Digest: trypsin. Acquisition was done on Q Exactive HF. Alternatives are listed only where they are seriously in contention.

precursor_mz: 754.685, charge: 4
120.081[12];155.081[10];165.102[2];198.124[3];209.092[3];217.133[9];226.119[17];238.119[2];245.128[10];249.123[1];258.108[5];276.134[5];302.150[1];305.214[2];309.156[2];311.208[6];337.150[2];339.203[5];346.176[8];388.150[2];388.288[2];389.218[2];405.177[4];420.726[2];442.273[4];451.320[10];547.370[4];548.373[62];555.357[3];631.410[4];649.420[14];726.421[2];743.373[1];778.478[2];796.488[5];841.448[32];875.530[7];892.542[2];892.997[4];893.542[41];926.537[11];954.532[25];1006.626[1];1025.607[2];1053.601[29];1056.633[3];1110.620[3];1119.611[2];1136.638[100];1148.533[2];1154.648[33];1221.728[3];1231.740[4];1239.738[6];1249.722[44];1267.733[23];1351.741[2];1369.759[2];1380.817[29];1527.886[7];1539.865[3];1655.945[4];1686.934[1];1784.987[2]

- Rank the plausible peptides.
  (tmtpro)-HIGNDIVTIIFQEPGALPFTPK(tmtpro)
Confidence: 99%

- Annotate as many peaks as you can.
  120.08 is Imm-F, 155.08 is int PG, 217.13 is int PF-CO, 226.12 is int PGA, 245.13 is int PF, 249.12 is int FT, 258.11 is int QE, 276.13 is int FQ, 305.21 is cleaved tag, 339.20 is int PGAL, 346.18 is int PFT, 389.22 is int IFQ, 405.18 is int FQE, 442.27 is b1, 451.32 is y1, 548.37 is y2, 555.36 is b2, 631.41 is y3-H2O, 649.42 is y3, 726.42 is b4, 778.48 is y4-H2O, 796.49 is y4, 841.45 is b5, 875.53 is y5-H2O, 893.00 is b13 2+, 893.54 is y5, 926.54 is a6, 954.53 is b6, 1006.63 is y6, 1025.61 is a7, 1053.60 is b7, 1110.62 is b18 2+, 1136.64 is b8-H2O, 1154.65 is b8, 1231.74 is y9, 1239.74 is a9, 1249.72 is b9-H2O, 1267.73 is b9, 1380.82 is b10, 1527.89 is b11, 1655.95 is b12, 1784.99 is b13

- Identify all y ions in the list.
  y1, y2, y3, y4, y5, y6 and y9.

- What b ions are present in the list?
  b1, b2, b4, b5, b6, b7, b8, b9, b10, b11, b12, b13 and b18.